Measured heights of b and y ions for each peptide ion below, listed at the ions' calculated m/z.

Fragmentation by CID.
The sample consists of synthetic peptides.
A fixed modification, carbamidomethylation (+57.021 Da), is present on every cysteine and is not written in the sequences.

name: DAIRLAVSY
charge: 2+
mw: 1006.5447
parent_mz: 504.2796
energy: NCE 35
ms2:
- [182.081, 240, "y1"]
- [187.071, 60, "b2"]
- [269.113, 710, "y2"]
- [300.155, 30, "b3"]
- [368.182, 260, "y3"]
- [370.227, 10, "b7²⁺"]
- [411.248, 30, "y7²⁺"]
- [413.743, 100, "b8²⁺"]
- [439.219, 30, "y4"]
- [456.257, 60, "b4"]
- [552.303, 50, "y5"]
- [569.341, 50, "b5"]
- [640.378, 440, "b6"]
- [708.404, 100, "y6"]
- [739.446, 1000, "b7"]
- [821.488, 50, "y7"]
- [826.478, 350, "b8"]

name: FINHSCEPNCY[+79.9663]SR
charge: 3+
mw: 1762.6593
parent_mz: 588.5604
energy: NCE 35
ms2:
- [175.119, 10, "y1"]
- [261.160, 40, "b2"]
- [262.151, 40, "y2"]
- [333.109, 50, "y4²⁺"]
- [390.131, 40, "y5²⁺"]
- [438.657, 1000, "y6²⁺"]
- [444.687, 110, "b7²⁺"]
- [493.213, 80, "b8²⁺"]
- [503.178, 50, "y7²⁺"]
- [505.181, 120, "y3"]
- [512.262, 20, "b4"]
- [550.235, 180, "b9²⁺"]
- [583.194, 180, "y8²⁺"]
- [599.294, 10, "b5"]
- [626.710, 10, "y9²⁺"]
- [630.250, 80, "b10²⁺"]
- [665.211, 140, "y4"]
- [695.239, 20, "y10²⁺"]
- [751.765, 10, "b11²⁺"]
- [752.261, 230, "y11²⁺"]
- [759.324, 80, "b6"]
- [779.254, 60, "y5"]
- [795.281, 10, "b12²⁺"]
- [808.803, 20, "y12²⁺"]
- [876.307, 150, "y6"]
- [888.367, 410, "b7"]
- [1099.463, 10, "b9"]

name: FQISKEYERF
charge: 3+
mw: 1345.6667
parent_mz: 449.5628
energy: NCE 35
ms2:
- [166.086, 20, "y1"]
- [276.134, 250, "b2"]
- [322.187, 20, "y2"]
- [367.198, 10, "b6²⁺"]
- [372.172, 20, "y5²⁺"]
- [389.218, 30, "b3"]
- [436.219, 40, "y6²⁺"]
- [479.735, 230, "y7²⁺"]
- [536.277, 1000, "y8²⁺"]
- [591.301, 180, "b9²⁺"]
- [600.306, 150, "y9²⁺"]
- [614.293, 30, "y4"]
- [743.336, 20, "y5"]

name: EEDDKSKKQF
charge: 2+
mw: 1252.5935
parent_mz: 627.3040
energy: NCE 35
ms2:
- [259.092, 59, "b2"]
- [294.145, 177, "y2"]
- [374.119, 78, "b3"]
- [383.235, 294, "y6²⁺"]
- [422.240, 196, "y3"]
- [440.748, 392, "y7²⁺"]
- [480.735, 157, "b8²⁺"]
- [489.146, 98, "b4"]
- [498.261, 490, "y8²⁺"]
- [544.765, 1000, "b9²⁺"]
- [550.335, 137, "y4"]
- [562.783, 353, "y9²⁺"]
- [617.241, 39, "b5"]
- [637.367, 255, "y5"]
- [704.273, 78, "b6"]
- [765.462, 294, "y6"]
- [832.368, 137, "b7"]
- [880.489, 235, "y7"]
- [960.463, 196, "b8"]
- [995.516, 98, "y8"]

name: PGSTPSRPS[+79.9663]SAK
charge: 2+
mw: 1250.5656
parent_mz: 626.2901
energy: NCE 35
ms2:
- [305.182, 10, "y3"]
- [343.161, 20, "b4"]
- [455.213, 40, "y8²⁺"]
- [472.180, 20, "y4"]
- [505.737, 20, "y9²⁺"]
- [527.246, 20, "b6"]
- [549.253, 30, "y10²⁺"]
- [553.237, 20, "b11²⁺"]
- [569.233, 60, "y5"]
- [577.764, 1000, "y11²⁺"]
- [683.347, 50, "b7"]
- [812.366, 40, "y7"]
- [909.419, 40, "y8"]

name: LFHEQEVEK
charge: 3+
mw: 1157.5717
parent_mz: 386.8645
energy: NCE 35
ms2:
- [147.113, 30, "y1"]
- [264.134, 10, "b4²⁺"]
- [276.155, 30, "y2"]
- [328.164, 30, "b5²⁺"]
- [375.224, 160, "y3"]
- [392.685, 20, "b6²⁺"]
- [398.219, 30, "b3"]
- [442.219, 20, "b7²⁺"]
- [449.717, 180, "y7²⁺"]
- [504.266, 60, "y4"]
- [506.740, 10, "b8²⁺"]
- [523.251, 1000, "y8²⁺"]
- [527.261, 10, "b4"]
- [632.325, 10, "y5"]
- [655.320, 20, "b5"]
- [761.368, 30, "y6"]
- [784.362, 20, "b6"]